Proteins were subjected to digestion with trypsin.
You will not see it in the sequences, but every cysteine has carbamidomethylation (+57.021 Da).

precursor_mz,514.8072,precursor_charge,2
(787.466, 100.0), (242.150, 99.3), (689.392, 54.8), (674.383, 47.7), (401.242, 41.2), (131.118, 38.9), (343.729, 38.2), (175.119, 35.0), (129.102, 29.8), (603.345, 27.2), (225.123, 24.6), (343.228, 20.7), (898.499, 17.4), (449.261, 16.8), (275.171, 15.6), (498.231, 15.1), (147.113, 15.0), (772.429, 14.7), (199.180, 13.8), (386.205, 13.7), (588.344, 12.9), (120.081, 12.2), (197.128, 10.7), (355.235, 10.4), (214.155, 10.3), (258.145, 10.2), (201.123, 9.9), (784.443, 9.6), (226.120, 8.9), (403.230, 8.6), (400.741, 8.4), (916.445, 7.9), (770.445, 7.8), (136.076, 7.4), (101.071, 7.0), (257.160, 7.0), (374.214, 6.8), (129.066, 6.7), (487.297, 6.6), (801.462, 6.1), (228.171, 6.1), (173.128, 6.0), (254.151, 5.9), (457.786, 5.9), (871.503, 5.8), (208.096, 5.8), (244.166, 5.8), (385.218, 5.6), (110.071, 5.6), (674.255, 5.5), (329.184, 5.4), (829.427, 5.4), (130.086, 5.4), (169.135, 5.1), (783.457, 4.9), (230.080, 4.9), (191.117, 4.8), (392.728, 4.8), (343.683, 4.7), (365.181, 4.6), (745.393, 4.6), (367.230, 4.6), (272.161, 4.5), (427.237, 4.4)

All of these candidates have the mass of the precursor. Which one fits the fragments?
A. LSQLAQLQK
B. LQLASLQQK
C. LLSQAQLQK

The answer is LQLASLQQK, option B. Matches (b and y ions) = 4 for A, 8 for B and 2 for C.

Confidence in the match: 0.99
Marked peaks: {"immonium Q": 101.071, "y1-H2O": 129.102, "y1-NH3": 130.086, "y1": 147.113, "internal SL-CO": 173.128, "internal SL": 201.123, "a2": 214.155, "b2-NH3": 225.123, "b2": 242.150, "internal LAS-H2O": 254.151, "y2-H2O": 257.160, "y2-NH3": 258.145, "internal LAS": 272.161, "y2": 275.171, "y6-NH3++": 329.184, "b3": 355.235, "y3-H2O": 385.218, "y3-NH3": 386.205, "y3": 403.230, "y8-H2O++": 449.261, "y5": 603.345, "y6": 674.383, "y7-NH3": 770.445, "y7": 787.466, "y8-NH3": 898.499}
Likely also present: AGIVTTLQAR, charge 2, m/z 515.31; its peaks: b2 129.066, y1 175.119, y3 374.214, y4 487.297, y5 588.344, y6 689.392